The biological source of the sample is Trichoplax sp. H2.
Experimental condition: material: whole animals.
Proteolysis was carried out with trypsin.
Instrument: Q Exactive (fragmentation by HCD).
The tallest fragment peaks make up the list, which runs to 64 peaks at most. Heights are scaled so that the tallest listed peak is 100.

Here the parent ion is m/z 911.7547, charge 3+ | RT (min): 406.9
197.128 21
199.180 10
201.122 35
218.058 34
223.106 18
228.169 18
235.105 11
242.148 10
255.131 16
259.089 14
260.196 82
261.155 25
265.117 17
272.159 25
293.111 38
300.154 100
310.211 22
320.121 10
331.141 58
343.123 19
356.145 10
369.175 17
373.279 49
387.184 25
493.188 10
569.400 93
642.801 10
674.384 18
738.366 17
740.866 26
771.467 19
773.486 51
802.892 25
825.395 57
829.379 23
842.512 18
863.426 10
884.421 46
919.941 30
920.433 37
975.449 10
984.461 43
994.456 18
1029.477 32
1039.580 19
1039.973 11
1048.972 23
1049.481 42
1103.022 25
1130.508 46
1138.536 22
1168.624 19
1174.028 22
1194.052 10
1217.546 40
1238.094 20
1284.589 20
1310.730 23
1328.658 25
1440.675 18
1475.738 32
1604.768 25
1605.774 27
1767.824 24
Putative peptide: DAISSYEEAYEFC[+57.0215]EEHGFPVILK (99%)
Mods: carbamidomethylation on C13
Formula: C124H177N27O41S
Precursor mass error: +3.9 ppm
Backbone bonds with an ion: 16 of 22
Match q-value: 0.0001
Measured neutral mass: 2732.242 Da
Explained peaks: 197.128 int(PV), 201.122 int(IS), 228.169 y(4)-NH3++, 235.105 int(AY), 259.089 int(EE), 260.196 y(2), 265.117 int(YE-CO), 272.159 a(3), 293.111 int(YE), 300.154 b(3), 310.211 int(PVI), 369.175 b(4)-H2O, 373.279 y(3), 387.184 b(4), 493.188 int(YEEA), 569.400 y(5), 738.366 y(12)++, 773.486 y(7), 802.892 y(13)++, 884.421 y(14)++, 919.941 y(15)++, 975.449 y(16)-H2O++, 984.461 y(16)++, 1039.580 y(9), 1039.973 y(17)-H2O++, 1048.972 y(17)++, 1049.481 y(17)++ 13C, 1130.508 y(18)++, 1168.624 y(10), 1174.028 y(19)++, 1217.546 y(20)++, 1328.658 y(11), 1475.738 y(12), 1604.768 y(13), 1605.774 y(13) 13C, 1767.824 y(14)